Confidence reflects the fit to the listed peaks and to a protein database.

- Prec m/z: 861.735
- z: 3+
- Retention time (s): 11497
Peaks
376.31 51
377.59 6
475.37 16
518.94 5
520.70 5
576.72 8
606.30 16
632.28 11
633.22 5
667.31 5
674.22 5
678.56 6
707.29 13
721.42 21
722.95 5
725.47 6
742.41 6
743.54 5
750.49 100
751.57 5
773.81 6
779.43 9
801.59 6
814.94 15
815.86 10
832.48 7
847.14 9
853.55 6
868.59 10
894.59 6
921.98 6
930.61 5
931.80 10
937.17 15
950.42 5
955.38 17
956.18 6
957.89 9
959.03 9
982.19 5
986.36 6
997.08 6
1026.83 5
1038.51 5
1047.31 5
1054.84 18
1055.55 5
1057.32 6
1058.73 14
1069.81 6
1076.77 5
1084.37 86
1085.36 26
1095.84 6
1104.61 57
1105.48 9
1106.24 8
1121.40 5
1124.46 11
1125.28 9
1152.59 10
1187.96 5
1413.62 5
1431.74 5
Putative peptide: [TMT6plex]-GASS[Phospho]PDMEPSYGGGLFDMVK[TMT6plex], moderate, 80%; alternatively [TMT6plex]-GAS[Phospho]SPDMEPSYGGGLFDMVK[TMT6plex], very weak, 15%
Species: Mus musculus
Matched peaks under the best match:
mz,ion
376.31,y1 +K[TMT6plex]
475.37,y2 +V
606.30,y3 +M
721.42,y4 +D
868.59,y5 +F
1038.51,y7 +GL
1152.59,y9 +GG
750.49,y12++ +PSY
814.94,y13++ +E
955.38,b7
1084.37,b8 +E
931.80,b16++
1054.84,b18++ +DM
1104.61,b19++ +V
1413.62,b11-H2O
667.31,b11-H3PO4++
707.29,b11-H2O++
956.18,b7 13C
1085.36,b8 13C

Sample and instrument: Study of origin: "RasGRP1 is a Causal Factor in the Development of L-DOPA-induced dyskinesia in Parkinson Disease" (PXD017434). The biological source of the sample is Mus musculus. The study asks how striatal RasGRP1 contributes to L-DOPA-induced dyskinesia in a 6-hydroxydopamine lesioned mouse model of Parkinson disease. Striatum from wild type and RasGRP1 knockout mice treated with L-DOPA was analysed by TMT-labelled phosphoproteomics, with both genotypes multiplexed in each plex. Experimental condition: material: striatum; treatment: L-DOPA; extract: phosphopeptide enrichment (Fe-NTA). Proteins were cut into peptides with trypsin. Recorded with CID fragmentation (instrument: Orbitrap Fusion). Fragment m/z values are accurate only to about 0.5.